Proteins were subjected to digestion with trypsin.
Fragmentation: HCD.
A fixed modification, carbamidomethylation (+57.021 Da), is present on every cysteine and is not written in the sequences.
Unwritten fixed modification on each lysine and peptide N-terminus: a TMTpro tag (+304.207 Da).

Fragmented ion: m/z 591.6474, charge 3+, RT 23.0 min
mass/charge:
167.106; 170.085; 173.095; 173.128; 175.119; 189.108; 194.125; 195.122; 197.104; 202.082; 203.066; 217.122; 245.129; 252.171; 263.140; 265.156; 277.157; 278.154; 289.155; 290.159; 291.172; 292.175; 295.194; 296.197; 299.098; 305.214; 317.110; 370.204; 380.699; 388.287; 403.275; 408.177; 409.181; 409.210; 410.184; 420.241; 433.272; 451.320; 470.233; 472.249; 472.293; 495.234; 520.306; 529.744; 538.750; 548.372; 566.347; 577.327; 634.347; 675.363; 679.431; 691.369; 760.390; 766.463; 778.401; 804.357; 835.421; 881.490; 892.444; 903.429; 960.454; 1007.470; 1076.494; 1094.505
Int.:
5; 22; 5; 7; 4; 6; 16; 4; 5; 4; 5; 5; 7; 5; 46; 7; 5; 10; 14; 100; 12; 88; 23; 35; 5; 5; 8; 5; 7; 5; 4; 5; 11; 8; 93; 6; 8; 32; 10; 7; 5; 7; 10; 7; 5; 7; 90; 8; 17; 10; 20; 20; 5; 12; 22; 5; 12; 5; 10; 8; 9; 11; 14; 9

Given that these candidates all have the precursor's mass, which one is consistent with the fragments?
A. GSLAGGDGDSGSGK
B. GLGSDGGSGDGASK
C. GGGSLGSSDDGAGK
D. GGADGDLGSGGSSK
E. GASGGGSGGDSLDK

E - GASGGGSGGDSLDK. Per candidate, the matched b and y ions number 1 for A, 1 for B, 1 for C, 1 for D and 15 for E.

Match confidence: 99%
What each peak is: 566.347 y2+, 451.320 y1+, 778.401 b7+, 679.431 y3+, 691.369 b6+, 634.347 b5+, 1076.494 b11-H2O+, 766.463 y4+, 835.421 b8+, 1007.470 b10+, 892.444 b9+, 520.306 b3+, 1094.505 b11+, 433.272 b2+, 317.110 int SGGD, 577.327 b4+, 305.214 tag ion, 760.390 b7-H2O+, 881.490 y5+, 202.082 int SGG